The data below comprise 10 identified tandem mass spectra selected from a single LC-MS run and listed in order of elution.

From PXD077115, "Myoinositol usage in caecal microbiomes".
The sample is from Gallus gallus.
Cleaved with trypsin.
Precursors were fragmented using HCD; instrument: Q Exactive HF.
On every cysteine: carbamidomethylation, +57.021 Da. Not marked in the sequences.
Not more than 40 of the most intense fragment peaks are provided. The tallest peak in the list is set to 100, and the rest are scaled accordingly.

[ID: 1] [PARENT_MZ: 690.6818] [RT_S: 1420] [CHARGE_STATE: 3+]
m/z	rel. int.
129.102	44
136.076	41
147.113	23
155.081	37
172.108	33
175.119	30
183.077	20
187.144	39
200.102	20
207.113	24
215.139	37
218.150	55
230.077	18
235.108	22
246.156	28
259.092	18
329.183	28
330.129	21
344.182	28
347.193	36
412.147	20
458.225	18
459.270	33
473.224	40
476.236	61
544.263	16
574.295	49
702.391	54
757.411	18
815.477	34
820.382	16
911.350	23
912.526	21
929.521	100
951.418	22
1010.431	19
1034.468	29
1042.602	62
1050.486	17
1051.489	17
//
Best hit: QADNQGSGGNVINLKDNLGR (confidence 0.90)
Mods: none
Assigned peaks: 172.108 a2, 175.119 y1, 183.077 b2-NH3, 200.102 b2, 230.077 DN internal, 412.147 b4-NH3, 459.270 y4, 574.295 y5, 702.391 y6, 757.411 y15++, 815.477 y7, 911.350 b10-H2O, 929.521 y8, 1010.431 b11-H2O, 1042.602 y9

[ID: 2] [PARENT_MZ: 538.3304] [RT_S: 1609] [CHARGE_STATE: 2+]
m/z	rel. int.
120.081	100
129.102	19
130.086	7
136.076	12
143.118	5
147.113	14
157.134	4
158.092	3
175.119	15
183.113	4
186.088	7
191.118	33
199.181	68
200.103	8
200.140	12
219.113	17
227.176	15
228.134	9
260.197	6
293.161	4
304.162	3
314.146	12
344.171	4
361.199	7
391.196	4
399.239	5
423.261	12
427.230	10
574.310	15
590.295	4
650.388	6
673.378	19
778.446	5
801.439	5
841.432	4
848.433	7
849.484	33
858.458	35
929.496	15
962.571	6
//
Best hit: IIAQNIYLK (confidence 0.99)
Mods: none
Assigned peaks: 129.102 y1-H2O, 130.086 y1-NH3, 136.076 imm. Y, 147.113 y1, 199.181 a2, 227.176 b2, 260.197 y2, 314.146 AQN internal, 391.196 NIY internal, 423.261 y3, 427.230 IAQN internal, 650.388 y5, 778.446 y6, 849.484 y7, 962.571 y8

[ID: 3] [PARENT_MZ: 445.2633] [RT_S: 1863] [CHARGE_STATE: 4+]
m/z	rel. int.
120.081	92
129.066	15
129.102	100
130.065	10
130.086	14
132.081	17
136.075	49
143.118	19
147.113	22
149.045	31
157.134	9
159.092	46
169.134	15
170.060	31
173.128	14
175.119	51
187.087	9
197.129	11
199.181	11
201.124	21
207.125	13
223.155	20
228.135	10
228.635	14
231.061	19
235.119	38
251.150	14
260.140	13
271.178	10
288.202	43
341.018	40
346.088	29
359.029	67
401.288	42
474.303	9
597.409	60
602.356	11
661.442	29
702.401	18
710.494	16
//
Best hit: VKYESLNPHIPVILR (confidence 0.90)
Mods: none
Assigned peaks: 136.075 imm. Y, 175.119 y1, 271.178 y2-NH3, 288.202 y2, 401.288 y3, 597.409 y5, 710.494 y6

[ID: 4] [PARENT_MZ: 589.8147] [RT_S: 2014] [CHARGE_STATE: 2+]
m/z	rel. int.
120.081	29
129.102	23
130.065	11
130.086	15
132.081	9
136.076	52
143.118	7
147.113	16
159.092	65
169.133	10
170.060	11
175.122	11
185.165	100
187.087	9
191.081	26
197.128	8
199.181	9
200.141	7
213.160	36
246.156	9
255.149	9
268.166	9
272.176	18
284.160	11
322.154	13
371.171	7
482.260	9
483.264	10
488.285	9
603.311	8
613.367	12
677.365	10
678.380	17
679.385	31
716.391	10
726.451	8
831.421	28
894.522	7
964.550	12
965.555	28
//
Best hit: TTWIIIEM(ox)R (confidence 0.90)
Mods: oxidation on M8
Assigned peaks: 159.092 imm. W, 175.122 y1, 322.154 y2, 371.171 b3-H2O, 613.367 y5-CH4SO, 677.365 y5, 726.451 y6-CH4SO

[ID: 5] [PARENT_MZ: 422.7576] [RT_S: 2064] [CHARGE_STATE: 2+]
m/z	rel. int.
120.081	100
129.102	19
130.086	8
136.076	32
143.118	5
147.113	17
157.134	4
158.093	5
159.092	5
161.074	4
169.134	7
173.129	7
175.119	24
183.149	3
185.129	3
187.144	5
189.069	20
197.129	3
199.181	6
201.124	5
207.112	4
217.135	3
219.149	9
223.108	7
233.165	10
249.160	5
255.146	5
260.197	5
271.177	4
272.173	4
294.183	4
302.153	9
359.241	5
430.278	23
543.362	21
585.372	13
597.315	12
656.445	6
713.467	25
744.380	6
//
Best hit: MGLLAALR (confidence 0.99)
Mods: none
Assigned peaks: 158.093 y1-NH3, 161.074 a2, 175.119 y1, 189.069 b2, 271.177 y2-NH3, 302.153 b3, 359.241 y3, 430.278 y4, 543.362 y5, 656.445 y6, 713.467 y7

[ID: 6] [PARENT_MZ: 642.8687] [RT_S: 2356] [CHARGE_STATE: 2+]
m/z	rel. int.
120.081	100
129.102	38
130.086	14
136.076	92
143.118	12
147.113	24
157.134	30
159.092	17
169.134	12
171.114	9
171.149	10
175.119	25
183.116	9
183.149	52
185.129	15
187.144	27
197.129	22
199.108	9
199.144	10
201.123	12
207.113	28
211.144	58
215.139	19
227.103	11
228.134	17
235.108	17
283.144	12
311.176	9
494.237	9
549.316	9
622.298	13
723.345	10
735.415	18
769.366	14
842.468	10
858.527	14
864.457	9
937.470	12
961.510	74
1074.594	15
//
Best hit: LPLPESVGGFLR (confidence 0.99)
Mods: none
Assigned peaks: 120.081 imm. F, 175.119 y1, 183.149 a2, 211.144 b2, 549.316 y5, 735.415 y7, 864.457 y8, 961.510 y9, 1074.594 y10

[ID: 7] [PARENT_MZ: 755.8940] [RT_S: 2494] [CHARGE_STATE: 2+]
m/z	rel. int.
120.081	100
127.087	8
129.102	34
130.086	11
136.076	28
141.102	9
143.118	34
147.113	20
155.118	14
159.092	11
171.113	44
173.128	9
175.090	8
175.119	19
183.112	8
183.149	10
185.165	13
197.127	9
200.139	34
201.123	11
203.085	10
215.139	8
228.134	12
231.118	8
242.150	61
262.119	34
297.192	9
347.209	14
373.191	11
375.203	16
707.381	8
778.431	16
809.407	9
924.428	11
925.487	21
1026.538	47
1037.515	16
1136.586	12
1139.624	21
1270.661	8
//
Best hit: GGFIVLDGDTFELK (confidence 0.90)
Mods: none
Assigned peaks: 120.081 imm. F, 129.102 y1-H2O, 130.086 y1-NH3, 147.113 y1, 262.119 b3, 347.209 a4, 375.203 b4, 809.407 y7, 924.428 y8, 1037.515 y9, 1136.586 y10

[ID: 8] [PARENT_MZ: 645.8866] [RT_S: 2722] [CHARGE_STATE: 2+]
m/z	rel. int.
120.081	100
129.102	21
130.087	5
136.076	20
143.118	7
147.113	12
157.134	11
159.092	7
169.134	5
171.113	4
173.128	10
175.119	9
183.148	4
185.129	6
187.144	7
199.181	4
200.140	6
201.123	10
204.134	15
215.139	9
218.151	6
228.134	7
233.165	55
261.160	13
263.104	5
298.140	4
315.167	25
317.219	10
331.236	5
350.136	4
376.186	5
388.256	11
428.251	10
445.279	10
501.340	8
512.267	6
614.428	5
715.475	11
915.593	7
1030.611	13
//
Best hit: LFDSLTLLALGK (confidence 0.99)
Mods: none
Assigned peaks: 120.081 imm. F, 129.102 y1-H2O, 130.087 y1-NH3, 143.118 LG-CO internal, 147.113 y1, 157.134 LA-CO internal, 171.113 LG internal, 173.128 SL-CO internal, 185.129 LA internal, 187.144 LT-CO internal, 201.123 SL internal, 204.134 y2, 215.139 LT internal, 233.165 a2, 261.160 b2, 263.104 FD internal, 317.219 y3, 350.136 FDS internal, 376.186 b3, 388.256 y4, 501.340 y5, 614.428 y6, 715.475 y7, 915.593 y9, 1030.611 y10

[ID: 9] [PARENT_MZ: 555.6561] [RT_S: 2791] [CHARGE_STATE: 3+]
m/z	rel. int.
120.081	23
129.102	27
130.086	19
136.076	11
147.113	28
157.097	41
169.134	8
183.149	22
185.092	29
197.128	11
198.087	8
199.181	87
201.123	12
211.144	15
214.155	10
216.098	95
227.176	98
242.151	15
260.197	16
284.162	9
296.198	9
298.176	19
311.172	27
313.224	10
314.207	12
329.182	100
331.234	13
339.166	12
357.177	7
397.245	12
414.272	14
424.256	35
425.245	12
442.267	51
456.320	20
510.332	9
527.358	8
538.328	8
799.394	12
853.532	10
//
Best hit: SPLIAAMQHFLPVLK (confidence 0.90)
Mods: none
Assigned peaks: 120.081 imm. F, 129.102 y1-H2O, 130.086 y1-NH3, 147.113 y1, 157.097 a2, 185.092 b2, 260.197 y2, 298.176 b3, 456.320 y4, 853.532 y7

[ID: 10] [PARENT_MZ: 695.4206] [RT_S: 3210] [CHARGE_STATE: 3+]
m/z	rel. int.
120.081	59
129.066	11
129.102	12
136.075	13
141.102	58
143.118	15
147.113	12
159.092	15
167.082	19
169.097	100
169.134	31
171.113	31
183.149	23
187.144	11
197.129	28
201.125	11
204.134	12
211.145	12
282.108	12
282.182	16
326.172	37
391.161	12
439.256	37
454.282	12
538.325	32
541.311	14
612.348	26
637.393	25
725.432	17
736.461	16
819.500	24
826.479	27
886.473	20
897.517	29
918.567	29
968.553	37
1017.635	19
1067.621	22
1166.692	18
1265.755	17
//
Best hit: APIPVELVVVVAATLASHLGK (confidence 0.99)
Mods: none
Assigned peaks: 129.102 y1-H2O, 141.102 a2, 143.118 VA-CO internal, 147.113 y1, 169.097 b2, 169.134 PV-CO internal, 171.113 VA internal, 183.149 PI-CO internal, 197.129 PV internal, 204.134 y2, 211.145 PI internal, 282.182 b3, 326.172 PVE internal, 439.256 IPVE internal, 454.282 y4, 538.325 PVELV internal, 541.311 y5, 612.348 y6, 637.393 PVELVV internal, 725.432 y7, 819.500 b8, 826.479 y8, 897.517 y9, 918.567 b9, 968.553 y10, 1017.635 b10, 1067.621 y11, 1166.692 y12, 1265.755 y13